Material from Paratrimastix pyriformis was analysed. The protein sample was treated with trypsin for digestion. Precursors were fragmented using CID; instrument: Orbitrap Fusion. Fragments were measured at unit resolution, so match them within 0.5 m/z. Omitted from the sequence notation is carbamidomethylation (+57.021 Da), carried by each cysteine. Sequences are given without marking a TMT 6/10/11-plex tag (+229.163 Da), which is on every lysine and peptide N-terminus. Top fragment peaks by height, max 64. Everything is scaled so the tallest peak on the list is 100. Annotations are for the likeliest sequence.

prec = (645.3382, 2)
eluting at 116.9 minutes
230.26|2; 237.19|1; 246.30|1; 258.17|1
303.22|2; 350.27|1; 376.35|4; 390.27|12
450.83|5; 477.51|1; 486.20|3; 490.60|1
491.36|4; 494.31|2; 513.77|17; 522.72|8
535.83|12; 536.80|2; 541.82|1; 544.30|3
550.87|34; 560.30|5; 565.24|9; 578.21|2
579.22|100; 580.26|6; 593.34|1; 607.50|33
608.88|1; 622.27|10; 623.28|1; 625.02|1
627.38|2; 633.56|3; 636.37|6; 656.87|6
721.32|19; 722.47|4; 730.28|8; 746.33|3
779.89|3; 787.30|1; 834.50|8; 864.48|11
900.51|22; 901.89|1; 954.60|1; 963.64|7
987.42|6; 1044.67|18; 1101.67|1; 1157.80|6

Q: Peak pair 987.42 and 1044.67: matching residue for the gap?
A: The residue matching the gap of 57.25 is glycine (G), residue mass 57.02.

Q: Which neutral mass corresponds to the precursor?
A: A neutral mass of 1288.662 Da follows from (m/z − 1.00728) × 2.

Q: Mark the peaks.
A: 303.22 is y3, 390.27 is y4, 486.20 is y5-NH3, 544.30 is b4, 560.30 is y6, 636.37 is p-H2O^2, 730.28 is b5, 746.33 is y7, 900.51 is b7, 987.42 is b8, 1044.67 is b9, 1157.80 is b10

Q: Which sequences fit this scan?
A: EGGAWGISGIN
Conf.: almost certain, 99%

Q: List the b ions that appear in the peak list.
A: b4, b5, b7, b8, b9 and b10.

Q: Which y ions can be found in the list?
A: y3, y4, y6 and y7.